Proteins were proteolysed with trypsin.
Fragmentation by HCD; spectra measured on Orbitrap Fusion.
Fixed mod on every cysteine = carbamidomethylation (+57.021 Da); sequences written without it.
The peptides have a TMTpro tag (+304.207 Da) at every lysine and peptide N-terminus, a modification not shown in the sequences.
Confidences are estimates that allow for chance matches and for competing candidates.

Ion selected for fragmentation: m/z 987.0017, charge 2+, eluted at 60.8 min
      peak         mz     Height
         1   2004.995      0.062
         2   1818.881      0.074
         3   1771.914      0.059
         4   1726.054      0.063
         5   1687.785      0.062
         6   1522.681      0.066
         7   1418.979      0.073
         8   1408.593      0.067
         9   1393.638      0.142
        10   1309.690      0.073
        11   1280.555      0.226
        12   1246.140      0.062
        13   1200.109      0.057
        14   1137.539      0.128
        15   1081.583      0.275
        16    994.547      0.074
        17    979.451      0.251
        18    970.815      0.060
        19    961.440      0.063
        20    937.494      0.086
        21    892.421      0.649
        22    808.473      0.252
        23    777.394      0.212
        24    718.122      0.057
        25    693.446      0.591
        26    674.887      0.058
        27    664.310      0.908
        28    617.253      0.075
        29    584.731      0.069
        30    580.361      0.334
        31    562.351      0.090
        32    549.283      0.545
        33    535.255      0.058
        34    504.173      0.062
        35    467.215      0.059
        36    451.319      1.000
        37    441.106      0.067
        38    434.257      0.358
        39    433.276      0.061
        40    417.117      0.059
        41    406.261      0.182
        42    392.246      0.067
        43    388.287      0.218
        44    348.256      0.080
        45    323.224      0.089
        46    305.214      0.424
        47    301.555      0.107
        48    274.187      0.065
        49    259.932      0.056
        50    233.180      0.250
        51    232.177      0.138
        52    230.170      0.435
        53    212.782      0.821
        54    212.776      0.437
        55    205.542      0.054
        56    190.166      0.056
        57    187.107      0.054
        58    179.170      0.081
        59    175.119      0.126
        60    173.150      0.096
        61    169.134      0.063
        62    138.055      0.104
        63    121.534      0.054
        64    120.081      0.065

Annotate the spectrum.
305.214  cleaved tag
406.261  a1
434.257  b1
451.319  y1
504.173  DSWD internal
549.283  b2
562.351  y2-18
580.361  y2
664.310  b3
693.446  y3
777.394  b4
808.473  y4
892.421  b5
961.440  b6-18
979.451  b6
994.547  y5
1081.583  y6
1280.555  b8
1309.690  y8
1393.638  b9
1522.681  b10

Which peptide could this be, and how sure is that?
EDDLDSWDLEK, 0.99

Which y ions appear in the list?
y1, y2, y3, y4, y5, y6 and y8.

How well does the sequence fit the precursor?
The m/z calculates to 987.0034, so the error is -1.7 ppm.

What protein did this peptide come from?
C2 calcium-dependent domain containing 2 (C2cd2, A6IQH6), residues 576 to 586; it is shared, with other genes numbering 1.

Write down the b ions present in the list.
b1, b2, b3, b4, b5, b6, b8, b9 and b10.